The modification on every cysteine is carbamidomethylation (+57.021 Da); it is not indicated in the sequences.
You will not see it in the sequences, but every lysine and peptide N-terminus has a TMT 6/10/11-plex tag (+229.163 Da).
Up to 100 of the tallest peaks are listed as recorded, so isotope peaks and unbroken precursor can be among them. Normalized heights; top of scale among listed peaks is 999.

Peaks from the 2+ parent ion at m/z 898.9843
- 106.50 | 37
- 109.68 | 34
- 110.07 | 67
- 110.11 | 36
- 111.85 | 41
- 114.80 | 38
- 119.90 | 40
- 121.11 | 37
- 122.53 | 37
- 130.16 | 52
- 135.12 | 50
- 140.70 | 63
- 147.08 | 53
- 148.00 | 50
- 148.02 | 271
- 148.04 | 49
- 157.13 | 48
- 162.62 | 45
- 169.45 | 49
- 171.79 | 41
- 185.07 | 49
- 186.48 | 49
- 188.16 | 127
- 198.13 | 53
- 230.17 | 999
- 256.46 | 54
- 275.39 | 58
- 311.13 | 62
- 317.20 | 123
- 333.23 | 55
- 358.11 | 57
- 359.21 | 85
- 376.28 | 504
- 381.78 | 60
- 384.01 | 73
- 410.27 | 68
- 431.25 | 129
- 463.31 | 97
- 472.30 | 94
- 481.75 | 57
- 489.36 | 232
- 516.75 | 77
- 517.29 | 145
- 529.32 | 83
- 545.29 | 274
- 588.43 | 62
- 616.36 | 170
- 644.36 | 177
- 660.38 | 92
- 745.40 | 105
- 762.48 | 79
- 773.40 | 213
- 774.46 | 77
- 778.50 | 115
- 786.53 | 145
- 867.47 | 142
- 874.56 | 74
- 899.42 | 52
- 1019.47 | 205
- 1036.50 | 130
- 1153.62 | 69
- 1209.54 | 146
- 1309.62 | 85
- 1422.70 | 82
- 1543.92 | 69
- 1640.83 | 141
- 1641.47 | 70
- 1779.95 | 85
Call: SNNVEMDW(kyn)VLK - 90%
Modifications: oxidation to kynurenine on W8 | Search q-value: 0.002 | Order not fixed by the main ion series: M6-D7
Peak labels:
whole tag: 230.17
y1: 376.28
b3: 545.29
y2: 489.36
b5: 773.40
b7: 1019.47
b4: 644.36
a4: 616.36
b8: 1209.54
a3: 517.29
b2: 431.25
b1: 317.20
y4: 778.50
a5: 745.40
y7: 1153.62
y3: 588.43

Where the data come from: Sample origin: Mus musculus. Sample details: strain: C57BL/6J; genotype: wild type. Digestion enzyme: trypsin. The instrument used was Orbitrap Fusion Lumos.